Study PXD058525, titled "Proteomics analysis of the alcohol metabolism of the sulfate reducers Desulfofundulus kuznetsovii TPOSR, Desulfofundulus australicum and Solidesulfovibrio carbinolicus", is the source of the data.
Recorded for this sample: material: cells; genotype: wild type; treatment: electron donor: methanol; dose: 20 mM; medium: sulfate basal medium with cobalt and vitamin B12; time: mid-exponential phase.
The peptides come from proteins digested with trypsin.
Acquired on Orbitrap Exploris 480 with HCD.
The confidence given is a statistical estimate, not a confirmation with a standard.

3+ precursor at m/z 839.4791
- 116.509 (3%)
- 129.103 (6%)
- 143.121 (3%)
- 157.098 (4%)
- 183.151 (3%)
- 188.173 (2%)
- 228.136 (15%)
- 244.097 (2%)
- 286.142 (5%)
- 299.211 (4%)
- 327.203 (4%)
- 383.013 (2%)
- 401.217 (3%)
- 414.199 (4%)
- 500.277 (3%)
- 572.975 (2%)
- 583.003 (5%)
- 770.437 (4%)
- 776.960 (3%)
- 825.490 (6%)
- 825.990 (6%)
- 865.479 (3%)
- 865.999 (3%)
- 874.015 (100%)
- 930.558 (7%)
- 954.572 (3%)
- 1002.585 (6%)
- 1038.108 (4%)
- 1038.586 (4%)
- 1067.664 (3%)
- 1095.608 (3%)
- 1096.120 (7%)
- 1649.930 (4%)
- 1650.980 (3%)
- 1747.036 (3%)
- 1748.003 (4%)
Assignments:
401.217: y3
954.572: y9
1067.664: y10
776.960: y15(2+)
825.490: y16(2+)
1747.036: y17
874.015: y17(2+)
930.558: y18(2+)
1002.585: y20(2+)
1038.108: y21(2+)
1095.608: y22(2+)
157.098: b2
228.136: b3
327.203: b4
129.103: a2
299.211: a4
286.142: int. AVD
825.990: y16(2+) iso1
Top candidate: GVAVDAGSLPPGVESLLALAAKVPER (99%)
Theoretical neutral mass: 2515.4010 Da | Error: +5.8 ppm | Backbone bonds with an ion: 12 of 25 | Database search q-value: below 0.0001 | Source protein: ABC transporter permease (C3Y92_05450, A0A4P6HJF0) | Location: 86-111